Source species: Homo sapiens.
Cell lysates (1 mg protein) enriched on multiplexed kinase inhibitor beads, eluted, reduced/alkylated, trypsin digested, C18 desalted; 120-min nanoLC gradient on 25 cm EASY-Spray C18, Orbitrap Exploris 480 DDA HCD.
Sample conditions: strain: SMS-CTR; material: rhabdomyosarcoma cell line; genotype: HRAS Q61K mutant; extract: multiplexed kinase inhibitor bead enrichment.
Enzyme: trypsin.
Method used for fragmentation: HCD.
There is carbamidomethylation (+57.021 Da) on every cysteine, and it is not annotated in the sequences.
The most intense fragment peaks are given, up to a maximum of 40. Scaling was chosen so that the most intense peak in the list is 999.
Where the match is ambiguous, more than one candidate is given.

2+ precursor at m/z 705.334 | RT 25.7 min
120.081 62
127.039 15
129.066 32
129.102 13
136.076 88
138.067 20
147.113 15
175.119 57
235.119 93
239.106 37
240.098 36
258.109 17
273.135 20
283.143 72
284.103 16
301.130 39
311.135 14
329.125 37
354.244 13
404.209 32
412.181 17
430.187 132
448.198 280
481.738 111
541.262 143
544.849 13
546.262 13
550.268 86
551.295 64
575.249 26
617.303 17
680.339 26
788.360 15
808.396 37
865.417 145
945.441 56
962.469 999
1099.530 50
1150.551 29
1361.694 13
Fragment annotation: 120.081 = F immonium; 136.076 = Y immonium; 175.119 = y1; 235.119 = int. HP; 240.098 = int. QE-H2O; 258.109 = int. QE; 273.135 = int. YH-CO; 283.143 = a2; 301.130 = int. YH; 412.181 = int. PGQE; 430.187 = b7^2+; 448.198 = b3; 481.738 = y8^2+; 541.262 = y9-H2O^2+; 550.268 = y9^2+; 551.295 = y4; 575.249 = int. PGQEY; 680.339 = y5; 808.396 = y6; 865.417 = y7; 945.441 = y8-NH3; 962.469 = y8; 1099.530 = y9
Candidates:
  FYHPGQEYNVR [firm, 99%]
Molecular formula: C65H88N18O18; Intensity explained: 89%; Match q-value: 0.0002; Neutral mass: 1408.653 Da; Termini: one end was not made by the enzyme